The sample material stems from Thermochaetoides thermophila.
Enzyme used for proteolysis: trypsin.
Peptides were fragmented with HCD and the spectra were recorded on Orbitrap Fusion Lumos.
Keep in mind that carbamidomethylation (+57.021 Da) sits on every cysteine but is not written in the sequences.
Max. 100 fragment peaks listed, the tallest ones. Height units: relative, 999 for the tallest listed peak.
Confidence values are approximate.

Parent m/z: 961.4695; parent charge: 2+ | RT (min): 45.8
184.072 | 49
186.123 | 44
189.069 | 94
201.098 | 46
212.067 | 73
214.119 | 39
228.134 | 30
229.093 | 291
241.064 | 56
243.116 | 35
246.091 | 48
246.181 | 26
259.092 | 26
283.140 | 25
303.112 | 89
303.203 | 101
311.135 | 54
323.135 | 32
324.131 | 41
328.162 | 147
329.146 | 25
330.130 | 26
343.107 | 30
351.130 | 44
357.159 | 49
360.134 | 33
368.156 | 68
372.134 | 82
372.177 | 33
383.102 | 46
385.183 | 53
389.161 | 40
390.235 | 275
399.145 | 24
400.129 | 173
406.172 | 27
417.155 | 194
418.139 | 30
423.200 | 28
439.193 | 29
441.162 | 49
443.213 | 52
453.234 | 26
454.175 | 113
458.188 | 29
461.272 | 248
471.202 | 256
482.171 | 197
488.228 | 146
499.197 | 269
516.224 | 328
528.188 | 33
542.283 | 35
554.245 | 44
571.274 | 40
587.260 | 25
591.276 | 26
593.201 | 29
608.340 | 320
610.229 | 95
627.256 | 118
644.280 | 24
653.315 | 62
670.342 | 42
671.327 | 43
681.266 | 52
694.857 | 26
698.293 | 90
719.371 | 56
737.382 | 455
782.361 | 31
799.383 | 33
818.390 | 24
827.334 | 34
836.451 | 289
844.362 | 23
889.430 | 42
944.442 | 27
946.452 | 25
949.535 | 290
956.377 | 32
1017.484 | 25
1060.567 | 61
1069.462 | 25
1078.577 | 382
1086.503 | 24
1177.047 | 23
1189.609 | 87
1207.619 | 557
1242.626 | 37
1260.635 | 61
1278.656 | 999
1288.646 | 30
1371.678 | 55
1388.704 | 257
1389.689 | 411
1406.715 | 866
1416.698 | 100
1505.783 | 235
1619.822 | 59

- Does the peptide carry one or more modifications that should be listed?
  No, none to report.

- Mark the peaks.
  246.18 y(2) +VK
303.20 y(3) +G
390.24 y(4) +S
461.27 y(5) +A
608.34 y(6) +F
737.38 y(7) +E
836.45 y(8) +V
949.54 y(9) +L
1078.58 y(10) +E
1207.62 y(11) +E
1278.66 y(12) +A
1406.72 y(13) +Q
1505.78 y(14) +V
1619.82 y(15) +N
189.07 b(2) +GM
303.11 b(3) +N
417.16 b(4) +N
516.22 b(5) +V
644.28 b(6) +Q
844.36 b(8) +AE
719.37 y(7)-H2O
1060.57 y(10)-H2O
1189.61 y(11)-H2O
1260.64 y(12)-H2O
1388.70 y(13)-H2O
1389.69 y(13)-NH3
694.86 y(13)-H2O 2+
399.15 b(4)-H2O
400.13 b(4)-NH3
499.20 b(5)-NH3
627.26 b(6)-NH3
698.29 b(7)-NH3
827.33 b(8)-NH3
956.38 b(9)-NH3
1069.46 b(10)-NH3
389.16 a(4)
488.23 a(5)
186.12 NV-CO internal
201.10 NN-CO internal
214.12 NV internal
228.13 VQ internal
229.09 NN internal
246.09 MN internal
259.09 EE internal
311.14 QAE-H2O internal
328.16 NNV internal
329.15 QAE internal
330.13 AEE internal
360.13 MNN internal
372.18 EEL internal
443.21 AEEL internal
458.19 QAEE internal

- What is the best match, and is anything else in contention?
  GMNNVQAEELVEFASGVK [almost certain, 99%]

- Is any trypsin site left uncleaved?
  No missed cleavages.

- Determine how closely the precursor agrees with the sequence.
  The theoretical m/z is 961.4698, which gives an error of -0.4 ppm.